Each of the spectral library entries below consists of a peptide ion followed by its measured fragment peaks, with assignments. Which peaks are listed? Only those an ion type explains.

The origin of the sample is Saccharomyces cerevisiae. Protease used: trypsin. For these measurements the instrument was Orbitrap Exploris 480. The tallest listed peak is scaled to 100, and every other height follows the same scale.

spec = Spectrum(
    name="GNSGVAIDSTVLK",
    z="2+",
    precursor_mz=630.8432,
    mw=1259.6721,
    ms2=[
    (129.102,10,"y1-18"),
    (147.113,11,"y1"),
    (155.045,11,"b2-17"),
    (172.072,30,"b2"),
    (226.119,9,"int SGV-18"),
    (241.093,6,"b3-18"),
    (242.077,6,"b3-17"),
    (244.130,9,"int SGV"),
    (259.104,11,"b3"),
    (260.197,13,"y2"),
    (298.114,11,"b4-18"),
    (299.098,29,"b4-17"),
    (316.124,6,"b4"),
    (359.264,7,"y3"),
    (387.199,9,"a5"),
    (397.183,5,"b5-18"),
    (398.167,8,"b5-17"),
    (415.192,5,"b5"),
    (469.205,7,"b6-17"),
    (547.346,16,"y5"),
    (662.373,32,"y6"),
    (775.456,38,"y7"),
    (846.493,100,"y8"),
    (945.562,12,"y9"),
    (1002.585,20,"y10"),
    (1089.613,12,"y11")
]
)
Certainty: high